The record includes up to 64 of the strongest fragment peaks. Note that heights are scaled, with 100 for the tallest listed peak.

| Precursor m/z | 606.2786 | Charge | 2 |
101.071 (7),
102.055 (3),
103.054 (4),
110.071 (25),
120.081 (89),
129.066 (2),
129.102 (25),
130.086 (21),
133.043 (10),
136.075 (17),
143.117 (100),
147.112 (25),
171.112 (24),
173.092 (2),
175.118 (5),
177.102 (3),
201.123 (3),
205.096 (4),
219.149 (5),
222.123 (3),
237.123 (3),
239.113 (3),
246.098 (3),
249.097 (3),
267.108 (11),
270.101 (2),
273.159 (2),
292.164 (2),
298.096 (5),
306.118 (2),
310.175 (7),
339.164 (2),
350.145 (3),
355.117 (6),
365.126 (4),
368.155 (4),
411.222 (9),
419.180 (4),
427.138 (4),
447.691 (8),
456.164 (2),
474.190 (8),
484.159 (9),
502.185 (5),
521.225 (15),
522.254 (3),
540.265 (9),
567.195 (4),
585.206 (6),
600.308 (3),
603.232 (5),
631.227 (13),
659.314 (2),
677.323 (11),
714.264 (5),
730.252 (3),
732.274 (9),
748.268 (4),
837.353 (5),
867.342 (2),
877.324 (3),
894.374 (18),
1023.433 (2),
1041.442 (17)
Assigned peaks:
- Imm-E, 102.06
- Imm-H, 110.07
- Imm-F, 120.08
- y1-H2O, 129.10
- y1-NH3, 130.09
- Imm-C(cam), 133.04
- Imm-Y, 136.08
- a2, 143.12
- y1, 147.11
- b2, 171.11
- internal FG-CO, 177.10
- internal FG, 205.10
- internal HE-CO, 239.11
- internal HE-H2O, 249.10
- internal HE, 267.11
- internal C(cam)H-CO, 270.10
- y2-H2O, 292.16
- internal C(cam)H, 298.10
- y2, 310.18
- y5^2, 339.16
- internal HET-H2O, 350.15
- internal GC(cam)H, 355.12
- internal FGC(cam), 365.13
- internal HET, 368.16
- y3, 411.22
- y6^2, 419.18
- internal C(cam)HE, 427.14
- y7^2, 447.69
- internal GC(cam)HE, 484.16
- internal FGC(cam)H, 502.19
- y8^2, 521.23
- y4-H2O, 522.25
- y4, 540.27
- y5-H2O, 659.31
- y5, 677.32
- y6, 837.35
- y7, 894.37
- y8-H2O, 1023.43
- y8, 1041.44
Putative peptide: AVFGC(cam)HETYK, 0.99
Modifications: carbamidomethylation on C5 | Chemical formula: C54H78N14O16S | Calculated monoisotopic mass: 1210.5441 Da | Cleavages seen: 8 of 9 | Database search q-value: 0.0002 | Protein match: Beta-2-glycoprotein 1 (Apoh, P26644) | Measured neutral mass: 1210.543 Da

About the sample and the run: Biological source: Rattus norvegicus. Experimental condition: method: nanoLC-MS/MS, data-dependent acquisition, label-free. Digestion: trypsin.